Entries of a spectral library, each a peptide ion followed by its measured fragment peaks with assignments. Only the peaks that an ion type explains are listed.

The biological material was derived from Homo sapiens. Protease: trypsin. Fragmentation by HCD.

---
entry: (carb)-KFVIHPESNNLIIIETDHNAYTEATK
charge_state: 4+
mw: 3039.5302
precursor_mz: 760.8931
mz: [227.18,248.16,251.15,302.15,319.20,350.22,401.22,517.75,542.22,549.29,596.79,605.30,625.79,651.36,653.33,661.85,668.38,681.30,681.80,690.31,712.35,737.84,746.85,783.39,791.72,794.39,803.39,803.89,859.93,860.43,897.43,1034.49,1078.53,1149.52,1187.07,1192.57,1209.61,1250.56,1305.66,1379.60,1492.70]
h: [23,20,11,26,12,17,16,16,10,12,28,34,26,17,10,14,9,11,14,30,13,9,50,14,10,15,87,100,52,66,23,16,21,12,15,52,15,13,24,20,14]
annotation: ["int. LI","y2","int. IH","b2-NH3","y3","int. VIH","b3-NH3","y9^2","int. PESNN","y5","b10-NH3^2","b10^2","y11^2","b5-NH3","b11-NH3^2","b11^2","b5","y12-H2O^2","y12-NH3^2","y12^2","y6","y13-H2O^2","y13^2","y7","y21^3","y14-H2O^2","y14^2","y14^2+i","y15^2","y15^2+i","y8","y9","b9-NH3","y10","y21^2","b10-NH3","b10","y11","b11-NH3","y12","y13"]
Probability: 0.99

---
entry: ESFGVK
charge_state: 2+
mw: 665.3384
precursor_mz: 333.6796
mz: [120.08,129.10,130.09,147.11,157.10,189.09,199.07,205.10,207.11,225.64,228.17,235.11,246.18,269.16,292.13,303.21,346.14,403.16,450.28,519.30,537.31]
h: [100,23,25,51,3,4,10,4,7,16,2,3,13,2,3,89,10,10,32,1,10]
annotation: ["Imm-F","y1-H2O","y1-NH3","y1","int. GV","a2","b2-H2O","int. FG","int. SF-CO","y4^2","y2-H2O","int. SF","y2","y5^2","int. SFG","y3","b3-H2O","b4-H2O","y4","y5-H2O","y5"]
Probability: 0.99

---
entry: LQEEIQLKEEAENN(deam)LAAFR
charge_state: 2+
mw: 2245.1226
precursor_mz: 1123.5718
mz: [175.12,242.15,242.19,256.17,258.11,259.09,354.17,371.19,372.18,387.15,393.22,464.26,472.24,500.23,577.34,613.32,675.35,692.37,696.84,724.35,753.38,806.41,935.46,1006.50,1111.61,1135.54,1240.64,1246.57,1264.58,1392.68,1505.76,1616.78,1633.82]
h: [17,58,7,7,7,20,15,51,9,24,14,18,12,64,100,14,7,11,7,8,12,23,13,22,13,30,9,16,46,55,43,10,23]
annotation: ["y1","b2","int. LK","int. LAA","int. QE","int. EE","b3-NH3","b3","int. EEI","int. QEE","y3","y4","a4","b4","y5","b5","y6-NH3","y6","y12^2","b6-NH3","y13^2","y7","y8","y9","b9","y10","b10","y11-H2O","y11","y12","y13","y14-NH3","y14"]
Probability: 0.98